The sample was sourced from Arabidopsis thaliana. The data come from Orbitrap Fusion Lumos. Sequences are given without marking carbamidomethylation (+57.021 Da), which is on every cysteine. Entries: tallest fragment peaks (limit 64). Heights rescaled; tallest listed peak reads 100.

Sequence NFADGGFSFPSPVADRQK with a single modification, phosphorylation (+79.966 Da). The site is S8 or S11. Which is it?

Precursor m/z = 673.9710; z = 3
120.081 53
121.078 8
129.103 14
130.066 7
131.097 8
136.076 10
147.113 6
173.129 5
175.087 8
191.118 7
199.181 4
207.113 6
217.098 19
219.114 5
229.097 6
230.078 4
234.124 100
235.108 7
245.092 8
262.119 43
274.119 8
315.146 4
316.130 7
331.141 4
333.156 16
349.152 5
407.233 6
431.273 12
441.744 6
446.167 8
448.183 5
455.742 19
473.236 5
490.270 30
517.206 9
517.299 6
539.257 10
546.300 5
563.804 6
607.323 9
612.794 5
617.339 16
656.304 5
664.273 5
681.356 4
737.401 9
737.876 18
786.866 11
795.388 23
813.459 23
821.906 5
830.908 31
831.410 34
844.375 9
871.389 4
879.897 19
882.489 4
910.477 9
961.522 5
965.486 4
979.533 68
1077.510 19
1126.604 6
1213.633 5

Compatible with y9 2+ at 539.257, y10 2+ at 612.794 and y9 at 1077.510: S11. Not compatible: S8. S11 carries the modification: NFADGGFSFPS[Phospho]PVADRQK.

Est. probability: 99%
Annotation: 234.124 a2 | 979.533 y9-H3PO4 | 120.081 immonium F | 262.119 b2 | 831.410 y16-H3PO4 2+ M+1 | 830.908 y16-H3PO4 2+ | 490.270 y9-H3PO4 2+ | 795.388 y15-H3PO4 2+ | 813.459 y7 | 1077.510 y9 | 879.897 y16 2+ | 217.098 int. FS-H2O | 737.876 y14-H3PO4 2+ | 333.156 b3 | 617.339 y5 | 129.103 y1-H2O | 431.273 y3 | 786.866 y14 2+ | 539.257 y9 2+ | 844.375 y15 2+ | 607.323 y11-H3PO4 2+ | 245.092 b2-NH3 | 191.118 int. FA-CO | 316.130 b3-NH3 | 235.108 int. FS | 563.804 y10-H3PO4 2+ | 147.113 y1 | 407.233 y7 2+ | 441.744 y8-H3PO4 2+ | 207.113 int. FS-CO | 1126.604 y10-H3PO4 | 1213.633 y11-H3PO4 | 612.794 y10 2+ | 349.152 int. GGFS | 546.300 y4 | 448.183 b4 | 656.304 y11 2+ | 219.114 int. FA | 871.389 y16-NH3 2+ | 315.146 b3-H2O | 230.078 int. DGG